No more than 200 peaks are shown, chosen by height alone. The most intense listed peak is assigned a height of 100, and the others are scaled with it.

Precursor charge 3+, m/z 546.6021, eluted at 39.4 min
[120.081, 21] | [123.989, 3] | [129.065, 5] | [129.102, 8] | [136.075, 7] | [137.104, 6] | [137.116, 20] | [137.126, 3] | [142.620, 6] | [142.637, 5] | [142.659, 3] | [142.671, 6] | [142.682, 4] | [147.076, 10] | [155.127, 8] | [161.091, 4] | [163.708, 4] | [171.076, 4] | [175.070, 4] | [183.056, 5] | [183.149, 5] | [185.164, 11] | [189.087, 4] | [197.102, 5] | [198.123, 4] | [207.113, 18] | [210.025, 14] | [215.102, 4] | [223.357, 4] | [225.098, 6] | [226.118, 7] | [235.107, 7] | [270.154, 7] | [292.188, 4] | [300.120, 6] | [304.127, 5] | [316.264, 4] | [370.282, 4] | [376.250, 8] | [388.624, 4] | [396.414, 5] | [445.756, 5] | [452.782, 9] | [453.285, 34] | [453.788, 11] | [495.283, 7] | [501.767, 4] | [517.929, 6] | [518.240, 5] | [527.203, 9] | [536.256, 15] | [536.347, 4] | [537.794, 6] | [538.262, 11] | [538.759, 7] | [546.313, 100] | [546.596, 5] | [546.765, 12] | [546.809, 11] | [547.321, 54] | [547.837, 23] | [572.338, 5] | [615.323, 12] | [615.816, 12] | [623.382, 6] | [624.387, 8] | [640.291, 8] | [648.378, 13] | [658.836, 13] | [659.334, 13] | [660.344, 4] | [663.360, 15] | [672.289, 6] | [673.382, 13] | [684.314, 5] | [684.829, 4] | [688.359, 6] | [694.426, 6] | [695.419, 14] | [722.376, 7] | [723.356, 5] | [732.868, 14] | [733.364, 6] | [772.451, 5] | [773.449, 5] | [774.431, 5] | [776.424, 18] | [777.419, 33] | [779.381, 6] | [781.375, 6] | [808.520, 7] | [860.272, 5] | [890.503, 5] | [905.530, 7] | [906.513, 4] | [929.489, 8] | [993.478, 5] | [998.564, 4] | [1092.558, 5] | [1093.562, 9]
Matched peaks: y1 at 155.127; y2 at 270.154; y4 at 536.256; y8 at 929.489; y9 at 1092.558; y10^2 at 615.323; y11^2 at 658.836; b2 at 175.070; b12^2 at 684.829; y1-H2O at 137.116; y4-H2O at 518.240; y12-H2O^2 at 723.356; b3-H2O at 304.127; a2 at 147.076; imm(F) at 120.081; imm(Y) at 136.075; y11^2 isotope at 659.334
Peptide call: SSFSHYSGLK[Label:13C(6)15N(2)]HEDK[Label:13C(6)15N(2)]
Assignment confidence: 99%
Molecular formula: C59[13C]12H104N16[15N]4O24 | Precursor mass error: +1.7 ppm | Bond coverage: 8 of 13 | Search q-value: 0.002

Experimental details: Sample from Homo sapiens. Sample details: strain: HEK293T; material: cells; extract: FLAG pull-down of PP7-tagged RNA. Cleaved with trypsin. Run on Orbitrap Fusion, fragmented with HCD.